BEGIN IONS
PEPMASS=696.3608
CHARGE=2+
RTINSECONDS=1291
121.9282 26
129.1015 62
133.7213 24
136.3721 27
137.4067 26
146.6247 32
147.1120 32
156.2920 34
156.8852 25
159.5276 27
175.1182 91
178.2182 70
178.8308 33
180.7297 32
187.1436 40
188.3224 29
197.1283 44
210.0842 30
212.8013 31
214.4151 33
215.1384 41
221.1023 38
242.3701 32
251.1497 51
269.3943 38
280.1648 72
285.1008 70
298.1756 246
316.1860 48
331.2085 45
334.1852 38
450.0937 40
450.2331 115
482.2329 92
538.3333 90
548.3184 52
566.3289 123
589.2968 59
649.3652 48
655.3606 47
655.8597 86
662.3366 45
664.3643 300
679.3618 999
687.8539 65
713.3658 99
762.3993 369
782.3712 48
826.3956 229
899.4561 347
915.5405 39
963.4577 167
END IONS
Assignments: 175.1182 (y1 +R); 331.2085 (y3 +GV); 679.3618 (y7); 826.3956 (y8 +M(ox)); 963.4577 (y9 +H); 482.2329 (y9++); 589.2968 (y11++ +TL); 215.1384 (b2 +IT); 316.1860 (b3 +T); 566.3289 (b5 +LH); 713.3658 (b6 +M(ox)); 662.3366 (y7-NH3); 762.3993 (y8-CH4SO); 899.4561 (y9-CH4SO); 450.2331 (y9-CH4SO++); 197.1283 (b2-H2O); 298.1756 (b3-H2O); 548.3184 (b5-H2O); 649.3652 (b6-CH4SO); 187.1436 (a2); 538.3333 (a5); 664.3643 (prec-CH4SO++); 687.8539 (prec-NH3++); 251.1497 (int(LH)); 285.1008 (int(HM(ox)))
Ranking:
1. ITTLHM(ox)PGGHGVR (0.99)
PTMs: oxidation on M6 | Molecular formula: C59H98N20O17S | Monoisotopic mass: 1390.7140 Da | Precursor mass error: -5.0 ppm | Intensity explained: 79% | Backbone bonds with an ion: 7 of 12 | Protein match: Biotin carboxylase (Fjoh_0644, A5FM87) | Location: 353-365 | Stretches of unproven order: I1-T2, P7-H10, G11-V12

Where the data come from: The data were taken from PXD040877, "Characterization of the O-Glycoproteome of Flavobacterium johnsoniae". Organism: Flavobacterium johnsoniae UW101. Experimental condition: strain: UW101; extract: SDS-PAGE gel bands, trypsin digest. Peptides were produced with trypsin as the protease. MS used: Orbitrap Fusion Lumos.